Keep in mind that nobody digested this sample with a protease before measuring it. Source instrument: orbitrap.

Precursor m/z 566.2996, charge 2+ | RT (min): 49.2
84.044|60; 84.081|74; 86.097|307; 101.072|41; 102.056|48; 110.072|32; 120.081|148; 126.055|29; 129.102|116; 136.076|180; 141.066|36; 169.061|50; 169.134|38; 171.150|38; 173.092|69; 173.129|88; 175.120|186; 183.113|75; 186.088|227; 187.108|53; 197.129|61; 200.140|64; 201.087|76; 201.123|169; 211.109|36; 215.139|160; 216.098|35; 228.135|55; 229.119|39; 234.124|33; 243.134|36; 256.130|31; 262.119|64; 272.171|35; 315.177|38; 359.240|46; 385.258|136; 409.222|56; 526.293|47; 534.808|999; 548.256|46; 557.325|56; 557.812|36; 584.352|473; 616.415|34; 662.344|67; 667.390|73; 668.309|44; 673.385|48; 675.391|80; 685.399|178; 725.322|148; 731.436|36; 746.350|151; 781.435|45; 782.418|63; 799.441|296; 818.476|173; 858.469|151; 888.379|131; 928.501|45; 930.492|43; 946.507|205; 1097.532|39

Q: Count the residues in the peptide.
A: 10 residues.

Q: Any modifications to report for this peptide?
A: Negative.

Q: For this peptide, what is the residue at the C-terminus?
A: Arginine [R].

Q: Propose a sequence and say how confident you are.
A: ANFNTPQALR 0.99

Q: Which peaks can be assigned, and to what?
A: 84.044 is imm. Q-17, 86.097 is imm. L/I, 101.072 is imm. Q, 120.081 is imm. F, 169.061 is b2-17, 175.120 is y1, 186.088 is b2, 359.240 is y3, 584.352 is y5, 667.390 is y6-18, 685.399 is y6, 781.435 is y7-18, 782.418 is y7-17, 799.441 is y7, 928.501 is y8-18, 946.507 is y8

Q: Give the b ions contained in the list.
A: b2.